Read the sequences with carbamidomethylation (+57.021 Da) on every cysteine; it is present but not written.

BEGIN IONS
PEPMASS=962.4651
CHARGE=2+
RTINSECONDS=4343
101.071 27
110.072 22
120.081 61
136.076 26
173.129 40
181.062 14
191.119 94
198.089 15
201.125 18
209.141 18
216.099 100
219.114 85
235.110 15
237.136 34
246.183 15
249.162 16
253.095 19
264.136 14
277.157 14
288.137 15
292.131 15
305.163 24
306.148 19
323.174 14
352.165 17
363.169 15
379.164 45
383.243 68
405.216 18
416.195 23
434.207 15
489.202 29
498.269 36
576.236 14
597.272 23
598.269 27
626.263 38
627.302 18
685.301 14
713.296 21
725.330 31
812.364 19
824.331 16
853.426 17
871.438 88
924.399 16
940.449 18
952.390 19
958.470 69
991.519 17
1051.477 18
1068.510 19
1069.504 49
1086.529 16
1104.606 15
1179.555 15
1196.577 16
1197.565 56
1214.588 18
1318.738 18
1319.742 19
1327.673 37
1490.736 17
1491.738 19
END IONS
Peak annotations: 246.183 [y2], 383.243 [y3], 498.269 [y4], 871.438 [y7], 958.470 [y8], 1086.529 [y9], 1214.588 [y10], 1327.673 [y11], 1490.736 [y12], 853.426 [y14++], 219.114 [b2], 306.148 [b3], 434.207 [b4], 597.272 [b5], 1068.510 [y9-H2O], 1069.504 [y9-NH3], 1196.577 [y10-H2O], 1197.565 [y10-NH3], 288.137 [b3-H2O], 416.195 [b4-H2O], 191.119 [a2], 198.089 [internal SQ-H2O], 209.141 [internal HV-CO], 216.099 [internal SQ], 235.110 [internal FS], 237.136 [internal HV], 249.162 [internal YL-CO], 253.095 [internal DH], 264.136 [internal QY-CO], 277.157 [internal YL], 292.131 [internal QY], 352.165 [internal DHV], 363.169 [internal FSQ], 379.164 [internal SQY], 405.216 [internal QYL], 489.202 [internal PFED], 626.263 [internal PFEDH], 725.330 [internal PFEDHV], 101.071 [immonium Q], 110.072 [immonium H], 120.081 [immonium F], 136.076 [immonium Y], 1491.738 [y12 isotope]
Shortlist:
- AFSQYLQQSPFEDHVK	0.99
Mods: none | Elemental formula: C88H126N22O27 | Precursor mass error: -0.3 ppm | Protein match: Albumin (ALB, A0A6J2DJK1) | Position in protein: 50-65 | Termini: one end was not made by the enzyme | Order not shown by the fragments: A1-F2, P10-E12, V15-K16

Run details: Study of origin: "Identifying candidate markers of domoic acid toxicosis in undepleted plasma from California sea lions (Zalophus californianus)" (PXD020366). Sample from Zalophus californianus. Sample conditions: material: plasma, undepleted. Enzymatic digestion was performed using trypsin. MS instrument: Orbitrap Fusion Lumos.